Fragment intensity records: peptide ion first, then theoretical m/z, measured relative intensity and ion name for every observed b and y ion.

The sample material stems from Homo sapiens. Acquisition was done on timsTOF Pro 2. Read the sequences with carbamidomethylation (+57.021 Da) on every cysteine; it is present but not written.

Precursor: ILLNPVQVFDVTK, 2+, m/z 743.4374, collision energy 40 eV
227.175 (rel. 1521) = b2+;
340.259 (rel. 2817) = b3+;
347.229 (rel. 1322) = y3+;
454.302 (rel. 3615) = b4+;
462.256 (rel. 4040) = y4+;
551.355 (rel. 1496) = b5+;
609.324 (rel. 1122) = y5+;
650.424 (rel. 2693) = b6+;
708.393 (rel. 1695) = y6+;
836.451 (rel. 4587) = y7+;
935.520 (rel. 2519) = y8+;
1032.572 (rel. 9999) = y9+;
1139.646 (rel. 524) = b10+;
1146.615 (rel. 6059) = y10+;
1259.699 (rel. 2917) = y11+;
1339.762 (rel. 1571) = b12+;
1372.783 (rel. 1172) = y12+

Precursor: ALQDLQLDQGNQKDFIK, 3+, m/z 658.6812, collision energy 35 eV
313.187 (rel. 9999) = b3+;
407.265 (rel. 3242) = y3+;
541.298 (rel. 4685) = b5+;
650.387 (rel. 8110) = y5+;
653.344 (rel. 9096) = y11++;
717.373 (rel. 5493) = y12++;
773.915 (rel. 3332) = y13++;
778.446 (rel. 4233) = y6+;
831.428 (rel. 9457) = y14++;
892.489 (rel. 4775) = y7+;
895.458 (rel. 5766) = y15++;
949.510 (rel. 5224) = y8+;
1077.569 (rel. 6215) = y9+;
1192.596 (rel. 4594) = y10+;
1305.680 (rel. 6396) = y11+;
1433.738 (rel. 1171) = y12+

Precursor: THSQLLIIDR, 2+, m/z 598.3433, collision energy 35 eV
239.114 (rel. 5903) = b2+;
326.146 (rel. 4685) = b3+;
403.230 (rel. 3154) = y3+;
454.204 (rel. 3423) = b4+;
516.314 (rel. 3154) = y4+;
567.289 (rel. 1711) = b5+;
629.398 (rel. 9999) = y5+;
680.373 (rel. 2793) = b6+;
742.482 (rel. 1937) = y6+;
793.457 (rel. 2837) = b7+;
870.541 (rel. 6078) = y7+;
957.573 (rel. 6713) = y8+

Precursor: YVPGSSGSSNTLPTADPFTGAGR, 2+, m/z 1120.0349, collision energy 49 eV
360.192 (rel. 5205) = b3+;
461.247 (rel. 5952) = y5+;
504.245 (rel. 9999) = b5+;
705.368 (rel. 4958) = y7+;
735.331 (rel. 4133) = b8+;
820.395 (rel. 7353) = y8+;
822.363 (rel. 4050) = b9+;
936.406 (rel. 1570) = b10+;
992.480 (rel. 2314) = y10+;
1037.453 (rel. 5454) = b11+;
1089.532 (rel. 8510) = y11+;
1150.537 (rel. 1570) = b12+;
1202.616 (rel. 4050) = y12+;
1303.664 (rel. 4213) = y13+;
1419.675 (rel. 5703) = b15+;
1504.739 (rel. 3471) = y15+;
1534.702 (rel. 3718) = b16+

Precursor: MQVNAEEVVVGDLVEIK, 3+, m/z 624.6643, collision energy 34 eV
260.106 (rel. 2221) = b2+;
359.175 (rel. 4196) = b3+;
544.255 (rel. 1482) = b5+;
601.392 (rel. 2778) = y5+;
773.440 (rel. 7343) = y7+;
802.340 (rel. 9999) = b7+;
872.509 (rel. 5000) = y8+;
901.408 (rel. 4011) = b8+;
971.577 (rel. 2531) = y9+;
1000.477 (rel. 5122) = b9+;
1070.646 (rel. 1482) = y10+

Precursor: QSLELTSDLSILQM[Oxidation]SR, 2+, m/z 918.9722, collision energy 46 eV
409.186 (rel. 6728) = y3+;
458.225 (rel. 3083) = b4+;
650.329 (rel. 1963) = y5+;
672.356 (rel. 4860) = b6+;
763.413 (rel. 3271) = y6+;
850.445 (rel. 9999) = y7+;
963.529 (rel. 2990) = y8+;
987.499 (rel. 4953) = b9+;
1074.531 (rel. 3737) = b10+;
1165.588 (rel. 4111) = y10+;
1266.636 (rel. 3364) = y11+;
1300.699 (rel. 4206) = b12+;
1379.720 (rel. 2149) = y12+

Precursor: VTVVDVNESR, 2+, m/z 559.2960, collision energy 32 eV
201.123 (rel. 1927) = b2+;
300.192 (rel. 1157) = b3+;
399.260 (rel. 1876) = b4+;
505.237 (rel. 2956) = y4+;
514.287 (rel. 1285) = b5+;
604.305 (rel. 3830) = y5+;
719.332 (rel. 4885) = y6+;
818.400 (rel. 9999) = y7+;
917.469 (rel. 3574) = y8+;
1018.516 (rel. 1490) = y9+

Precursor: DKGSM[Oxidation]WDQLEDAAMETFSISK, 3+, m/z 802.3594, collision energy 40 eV
418.666 (rel. 7558) = b7++;
434.261 (rel. 4094) = y4+;
482.695 (rel. 4882) = b8++;
535.218 (rel. 7636) = b5+;
581.329 (rel. 3227) = y5+;
603.758 (rel. 6533) = b10++;
661.272 (rel. 4567) = b11++;
682.377 (rel. 4487) = y6+;
721.297 (rel. 4016) = b6+;
721.348 (rel. 9999) = y13++;
732.309 (rel. 5512) = b13++;
797.829 (rel. 3623) = b14++;
811.420 (rel. 9052) = y7+;
836.324 (rel. 4094) = b7+;
862.351 (rel. 787) = b15++;
942.460 (rel. 3071) = y8+;
964.383 (rel. 3542) = b8+;
1013.497 (rel. 3227) = y9+;
1029.925 (rel. 8344) = b18++;
1077.467 (rel. 3701) = b9+;
1199.561 (rel. 4960) = y11+;
1206.510 (rel. 6533) = b10+;
1321.536 (rel. 3386) = b11+;
1328.604 (rel. 1654) = y12+;
1392.574 (rel. 1732) = b12+

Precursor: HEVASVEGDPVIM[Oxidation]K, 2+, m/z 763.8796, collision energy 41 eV
267.109 (rel. 3828) = b2+;
294.148 (rel. 6874) = y2+;
366.177 (rel. 1875) = b3+;
407.232 (rel. 4765) = y3+;
437.214 (rel. 781) = b4+;
524.246 (rel. 7265) = b5+;
603.353 (rel. 9999) = y5+;
623.315 (rel. 2578) = b6+;
718.380 (rel. 1172) = y6+;
752.357 (rel. 6484) = b7+;
775.402 (rel. 7577) = y7+;
904.444 (rel. 3593) = y8+;
924.406 (rel. 5624) = b9+;
1021.458 (rel. 4531) = b10+;
1090.545 (rel. 3672) = y10+;
1120.527 (rel. 4765) = b11+;
1161.582 (rel. 4531) = y11+;
1233.611 (rel. 6327) = b12+;
1260.650 (rel. 3984) = y12+;
1380.646 (rel. 1484) = b13+;
1389.693 (rel. 4218) = y13+

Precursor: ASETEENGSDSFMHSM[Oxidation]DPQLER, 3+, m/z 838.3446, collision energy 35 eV
389.167 (rel. 5312) = b4+;
518.209 (rel. 4621) = b5+;
630.279 (rel. 690) = y10++;
642.357 (rel. 9999) = y5+;
647.252 (rel. 3794) = b6+;
747.329 (rel. 5170) = y12++;
761.295 (rel. 2619) = b7+;
818.316 (rel. 6757) = b8+;
876.869 (rel. 4345) = y15++;
933.891 (rel. 5312) = y16++;
998.412 (rel. 4345) = y17++;
1020.375 (rel. 1310) = b10+;
1062.933 (rel. 3310) = y18++;
1105.436 (rel. 1517) = b20++;
1113.457 (rel. 4138) = y19++;
1177.979 (rel. 6137) = y20++;
1385.516 (rel. 8759) = b13+

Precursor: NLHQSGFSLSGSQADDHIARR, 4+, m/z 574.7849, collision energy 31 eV
326.704 (rel. 3859) = y5++;
384.217 (rel. 4091) = y6++;
477.249 (rel. 3398) = y8++;
492.749 (rel. 2973) = b9++;
493.252 (rel. 1467) = b4+;
541.279 (rel. 2394) = y9++;
580.284 (rel. 3242) = b5+;
584.794 (rel. 2510) = y10++;
613.305 (rel. 9999) = y11++;
637.305 (rel. 6757) = b6+;
652.400 (rel. 3281) = y5+;
656.821 (rel. 6254) = y12++;
713.363 (rel. 2780) = y13++;
756.879 (rel. 3012) = y14++;
767.427 (rel. 2856) = y6+;
784.374 (rel. 1776) = b7+;
830.414 (rel. 2162) = y15++;
871.406 (rel. 3899) = b8+;
966.470 (rel. 850) = y18++

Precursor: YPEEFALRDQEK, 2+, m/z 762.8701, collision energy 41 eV
519.241 (rel. 9999) = y4+;
788.426 (rel. 1059) = y6+;
859.463 (rel. 9647) = y7+;
1006.532 (rel. 5292) = y8+;
1135.574 (rel. 1059) = y9+;
1264.617 (rel. 3410) = y10+;
1361.670 (rel. 3176) = y11+;
1378.627 (rel. 4235) = b11+

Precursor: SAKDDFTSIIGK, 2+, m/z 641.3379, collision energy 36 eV
402.198 (rel. 8749) = b4+;
618.382 (rel. 6528) = y6+;
852.373 (rel. 9999) = b8+;
880.477 (rel. 9721) = y8+;
965.457 (rel. 6664) = b9+;
995.504 (rel. 3332) = y9+;
1123.599 (rel. 3193) = y10+

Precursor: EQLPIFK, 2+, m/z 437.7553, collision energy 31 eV
294.181 (rel. 5976) = y2+;
407.265 (rel. 2317) = y3+;
468.245 (rel. 2561) = b4+;
504.318 (rel. 6401) = y4+;
617.402 (rel. 9999) = y5+;
745.461 (rel. 2805) = y6+